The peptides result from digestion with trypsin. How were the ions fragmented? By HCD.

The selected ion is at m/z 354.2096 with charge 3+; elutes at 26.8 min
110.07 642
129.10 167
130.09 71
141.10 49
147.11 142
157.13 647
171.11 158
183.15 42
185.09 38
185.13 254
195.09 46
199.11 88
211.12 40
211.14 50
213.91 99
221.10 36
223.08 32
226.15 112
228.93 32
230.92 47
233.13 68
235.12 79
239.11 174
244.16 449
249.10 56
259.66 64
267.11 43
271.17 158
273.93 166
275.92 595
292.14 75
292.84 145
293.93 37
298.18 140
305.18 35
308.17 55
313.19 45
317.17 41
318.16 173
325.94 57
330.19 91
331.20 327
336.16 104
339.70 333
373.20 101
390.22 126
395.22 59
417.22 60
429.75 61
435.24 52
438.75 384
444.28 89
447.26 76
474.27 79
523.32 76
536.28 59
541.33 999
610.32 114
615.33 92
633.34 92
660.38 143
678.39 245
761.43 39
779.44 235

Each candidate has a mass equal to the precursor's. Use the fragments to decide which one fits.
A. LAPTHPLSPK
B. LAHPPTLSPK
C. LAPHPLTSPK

A - LAPTHPLSPK. A count of matched b and y ions gives 13 for A, 7 for B and 8 for C.

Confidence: 99%
Marked peaks: 110.07 (H immonium), 129.10 (y1-H2O), 130.09 (y1-NH3), 147.11 (y1), 157.13 (a2), 171.11 (internal PT-CO), 183.15 (internal PL-CO), 185.09 (internal SP), 185.13 (b2), 199.11 (internal PT), 211.12 (internal TH-CO), 211.14 (internal PL), 221.10 (internal TH-H2O), 226.15 (y2-H2O), 235.12 (internal HP), 239.11 (internal TH), 244.16 (y2), 271.17 (y5++), 292.84 (y8+++), 298.18 (internal PLS), 313.19 (y3-H2O), 318.16 (internal PTH-H2O), 331.20 (y3), 336.16 (internal PTH), 339.70 (y6++), 390.22 (y7++), 429.75 (y8-H2O++), 435.24 (internal HPLS), 438.75 (y8++), 444.28 (y4), 474.27 (y9++), 523.32 (y5-H2O), 541.33 (y5), 633.34 (internal PTHPLS), 660.38 (y6-H2O), 678.39 (y6), 761.43 (y7-H2O), 779.44 (y7)